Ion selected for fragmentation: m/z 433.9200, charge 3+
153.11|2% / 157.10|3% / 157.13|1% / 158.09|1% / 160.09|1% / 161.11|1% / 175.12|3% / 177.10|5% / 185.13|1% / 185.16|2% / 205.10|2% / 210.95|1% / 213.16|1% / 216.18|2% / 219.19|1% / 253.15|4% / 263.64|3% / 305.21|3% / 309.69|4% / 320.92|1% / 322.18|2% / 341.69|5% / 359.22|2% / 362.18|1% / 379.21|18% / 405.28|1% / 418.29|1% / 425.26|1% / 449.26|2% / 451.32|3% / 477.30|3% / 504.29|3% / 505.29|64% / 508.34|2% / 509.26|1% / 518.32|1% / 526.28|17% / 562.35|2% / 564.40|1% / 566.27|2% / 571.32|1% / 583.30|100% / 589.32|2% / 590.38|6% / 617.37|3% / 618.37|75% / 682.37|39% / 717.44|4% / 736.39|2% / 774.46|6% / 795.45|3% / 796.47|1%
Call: [iTRAQ8plex]-EALVGFGFR (prob. 0.99)
Modified residues: an iTRAQ 8-plex tag on the N-terminus
Formula: C54[13C]7H94N15[15N]O15
Monoisotopic mass: 1298.7290 Da
Share of listed intensity explained: 88%
Cleavages seen: 7 of 8
From protein: NECAP PHear domain-containing protein (PHATRDRAFT_44521, B7FUE2)
Position in protein: 113-121
Protein's organism: Phaeodactylum tricornutum
Residues whose order the peaks leave open: E1-A2
Assigned peaks:
* 583.30 = y5
* 618.37 = b3
* 505.29 = b2
* 682.37 = y6
* 379.21 = y3
* 526.28 = y4
* 774.46 = b5
* 590.38 = a3
* 341.69 = y6^2
* 177.10 = internal-GF-CO
* 717.44 = b4
* 175.12 = y1
* 157.10 = internal-VG
* 477.30 = a2
* 263.64 = y4^2
* 795.45 = y7
* 322.18 = y2
* 205.10 = internal-GF
* 566.27 = y5-NH3
* 185.16 = internal-LV-CO
* 157.13 = internal-AL-CO
* 362.18 = y3-NH3
* 213.16 = internal-LV
* 185.13 = internal-AL
* 158.09 = y1-NH3

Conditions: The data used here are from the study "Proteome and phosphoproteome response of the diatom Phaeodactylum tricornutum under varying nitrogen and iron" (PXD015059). Sample species: Phaeodactylum tricornutum. The diatom Phaeodactylum tricornutum was grown under varying iron levels over a diel cycle, or under short-term nitrogen changes with different nitrogen sources. The proteome and phosphoproteome were profiled with iTRAQ labelling to find phosphorylation changes tied to nutrient status. Recorded for this sample: material: cells. Protease for the digest: trypsin. Instrument of acquisition: LTQ Orbitrap Velos.